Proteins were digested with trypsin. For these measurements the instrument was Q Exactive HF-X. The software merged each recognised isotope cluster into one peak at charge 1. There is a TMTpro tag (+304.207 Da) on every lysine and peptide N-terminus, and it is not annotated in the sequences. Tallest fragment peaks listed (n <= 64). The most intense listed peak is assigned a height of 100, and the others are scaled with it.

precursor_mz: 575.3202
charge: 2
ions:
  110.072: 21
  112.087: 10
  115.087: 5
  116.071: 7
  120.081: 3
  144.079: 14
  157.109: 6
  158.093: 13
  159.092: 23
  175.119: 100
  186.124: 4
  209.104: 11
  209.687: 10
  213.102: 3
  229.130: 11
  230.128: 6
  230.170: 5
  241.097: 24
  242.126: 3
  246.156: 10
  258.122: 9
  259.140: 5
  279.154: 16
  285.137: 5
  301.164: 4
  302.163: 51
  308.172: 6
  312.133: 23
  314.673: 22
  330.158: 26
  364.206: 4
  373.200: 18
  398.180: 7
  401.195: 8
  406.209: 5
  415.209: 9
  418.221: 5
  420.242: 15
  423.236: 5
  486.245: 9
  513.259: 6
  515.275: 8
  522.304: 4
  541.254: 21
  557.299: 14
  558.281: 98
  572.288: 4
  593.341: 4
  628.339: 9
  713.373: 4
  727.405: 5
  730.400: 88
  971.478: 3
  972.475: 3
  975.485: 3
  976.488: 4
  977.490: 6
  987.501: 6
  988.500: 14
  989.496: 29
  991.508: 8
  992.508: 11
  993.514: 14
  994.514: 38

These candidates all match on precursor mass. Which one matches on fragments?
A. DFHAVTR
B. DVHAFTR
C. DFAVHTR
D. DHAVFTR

Candidate D: DHAVFTR. The b and y ions that match come to 3 for A, 6 for B, 3 for C and 10 for D.

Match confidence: 0.98
Ions assigned:
Imm-H 110.072
Imm-R-NH3 112.087
Imm-F 120.081
y_1-H2O 157.109
y_1-NH3 158.093
y_1 175.119
y_2-NH3 259.140
internal HAV 308.172
b_4²⁺ 364.206
y_3-NH3 406.209
b_1 420.242
y_3 423.236
y_4 522.304
b_2 557.299
y_5 593.341
b_3 628.339
y_6-NH3 713.373
b_4 727.405
y_6 730.400